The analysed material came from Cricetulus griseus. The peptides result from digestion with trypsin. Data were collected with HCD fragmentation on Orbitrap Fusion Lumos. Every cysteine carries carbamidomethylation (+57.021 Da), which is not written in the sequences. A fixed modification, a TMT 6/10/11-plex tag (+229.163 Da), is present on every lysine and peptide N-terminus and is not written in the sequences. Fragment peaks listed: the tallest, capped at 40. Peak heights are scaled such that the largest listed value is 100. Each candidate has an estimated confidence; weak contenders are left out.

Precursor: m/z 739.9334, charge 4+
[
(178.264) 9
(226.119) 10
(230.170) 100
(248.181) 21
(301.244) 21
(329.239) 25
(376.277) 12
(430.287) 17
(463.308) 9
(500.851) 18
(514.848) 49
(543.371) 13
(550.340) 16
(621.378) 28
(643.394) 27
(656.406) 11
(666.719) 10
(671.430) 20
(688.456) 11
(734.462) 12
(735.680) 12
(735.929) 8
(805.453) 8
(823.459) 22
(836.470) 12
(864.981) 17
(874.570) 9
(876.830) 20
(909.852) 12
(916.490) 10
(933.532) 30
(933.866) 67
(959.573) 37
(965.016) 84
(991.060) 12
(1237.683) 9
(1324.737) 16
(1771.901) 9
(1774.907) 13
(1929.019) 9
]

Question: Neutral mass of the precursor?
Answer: 2955.704 Da [(m/z − 1.00728) × 4].

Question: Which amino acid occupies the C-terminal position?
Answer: Lysine (K)

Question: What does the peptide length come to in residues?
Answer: A total of 22 residues.

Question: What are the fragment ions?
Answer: y1+ (376.277) | y2+ (463.308) | y3+ (550.340) | y4+ (621.378) | y5+ (734.462) | y7+ (959.573) | y10++ (643.394) | y14++ (823.459) | y16++ (916.490) | y17+ (1929.019) | y17++ (965.016) | y19+++ (805.453) | y21+++ (876.830) | b1+ (329.239) | b2+ (430.287) | b3+ (543.371) | b4+ (671.430) | b5++ (514.848) | b8++ (656.406) | b12++ (836.470) | b13++ (864.981) | b15+++ (666.719) | b15-NH3++ (991.060) | a1+ (301.244) | p-NH3++++ (735.680) | internal-PQ (226.119) | intact tag (230.170) | p-NH3++++ 13C (735.929)

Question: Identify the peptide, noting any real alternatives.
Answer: VTLQKPGESSGEGLRPQIASSK
Posterior probability: 99%
Next best: n/a

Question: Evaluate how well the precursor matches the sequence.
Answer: Calculated m/z: 739.9313; error: +2.8 ppm.

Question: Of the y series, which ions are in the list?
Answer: y1, y2, y3, y4, y5, y7, y10, y14, y16, y17, y19 and y21.